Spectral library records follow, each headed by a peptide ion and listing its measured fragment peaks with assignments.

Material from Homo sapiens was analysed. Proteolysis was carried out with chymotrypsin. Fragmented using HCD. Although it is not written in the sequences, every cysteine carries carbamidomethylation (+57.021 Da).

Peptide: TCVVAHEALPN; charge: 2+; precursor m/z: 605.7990
110.071; 0.03 Imm-H
119.081; 0.08
129.102; 0.08
133.061; 0.05 y1
136.076; 0.03
148.508; 0.04
166.086; 0.06
169.133; 0.10
178.314; 0.06
178.321; 0.16
197.128; 0.15
213.087; 0.11 y2-17
215.102; 0.04
227.048; 0.03
230.113; 1.00 y2
231.098; 0.24
233.150; 0.08
234.091; 0.03 a2
244.092; 0.03
254.113; 0.08
262.085; 0.12 b2
263.139; 0.48
270.145; 0.05
272.124; 0.06
280.166; 0.04
298.176; 0.09
338.146; 0.08 internal AHE
343.161; 0.08
343.198; 0.09 y3
345.203; 0.06
361.154; 0.05 b3
371.192; 0.04
372.196; 0.08
394.172; 0.02
399.185; 0.03 b7^2
409.183; 0.05 internal AHEA
412.183; 0.03
412.263; 0.03
413.266; 0.06
429.271; 0.12
430.274; 0.19
431.276; 0.35
434.702; 0.03 b8^2
437.216; 0.03 internal VAHE
451.230; 0.07 internal HEAL
456.235; 0.06
474.246; 0.06
508.251; 0.05
522.267; 0.07
525.267; 0.04 y5-18
531.260; 0.03 b5
536.281; 0.03
587.329; 0.04
621.335; 0.08
640.324; 0.04 a6
668.318; 0.11 b6
720.404; 0.07
769.367; 0.03 a7
797.361; 0.21 b7
840.404; 0.06 a8
850.386; 0.04 b8-18
868.398; 0.63 b8
953.486; 0.08 a9
981.481; 0.35 b9
P(correct): 0.99